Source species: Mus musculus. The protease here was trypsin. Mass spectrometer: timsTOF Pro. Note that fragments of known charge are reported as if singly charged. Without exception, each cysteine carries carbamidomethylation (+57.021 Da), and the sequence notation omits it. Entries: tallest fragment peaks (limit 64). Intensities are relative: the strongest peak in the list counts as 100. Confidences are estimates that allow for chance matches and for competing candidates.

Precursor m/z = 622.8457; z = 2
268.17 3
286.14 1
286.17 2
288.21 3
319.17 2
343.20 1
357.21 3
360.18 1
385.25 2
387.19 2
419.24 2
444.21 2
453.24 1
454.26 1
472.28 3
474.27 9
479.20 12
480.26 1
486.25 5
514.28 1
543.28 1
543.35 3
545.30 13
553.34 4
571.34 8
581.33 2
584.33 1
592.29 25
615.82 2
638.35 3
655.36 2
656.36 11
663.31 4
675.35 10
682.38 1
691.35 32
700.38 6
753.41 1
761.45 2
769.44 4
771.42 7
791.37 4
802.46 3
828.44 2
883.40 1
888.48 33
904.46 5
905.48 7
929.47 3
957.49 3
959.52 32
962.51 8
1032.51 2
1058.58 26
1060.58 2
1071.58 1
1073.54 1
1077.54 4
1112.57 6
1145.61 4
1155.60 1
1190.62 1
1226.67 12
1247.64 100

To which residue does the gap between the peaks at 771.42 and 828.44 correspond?
A gap of 57.02 fits glycine (G), residue mass 57.02.

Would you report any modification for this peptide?
Yes, namely hydroxyisobutyrylation on K5.

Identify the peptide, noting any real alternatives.
VSVAK(hib)EAGELR
ID confidence: 0.90

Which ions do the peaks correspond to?
mz,ion
888.48,y7
959.52,y8
1058.58,y9
545.30,y5
474.27,y4
571.34,b5
771.42,b7
700.38,b6
486.25,internal-AK(hib)EA
1145.61,y10
553.34,b5-H2O
957.49,b9
472.28,internal-SVAK(hib)
357.21,b4
268.17,b3-H2O
288.21,y2
828.44,b8
286.17,b3
385.25,internal-VAK(hib)
753.41,b7-H2O
480.26,y8^2+
682.38,b6-H2O

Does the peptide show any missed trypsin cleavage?
There are none.

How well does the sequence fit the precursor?
Error in ppm: -0.3 (calculated m/z 622.8459).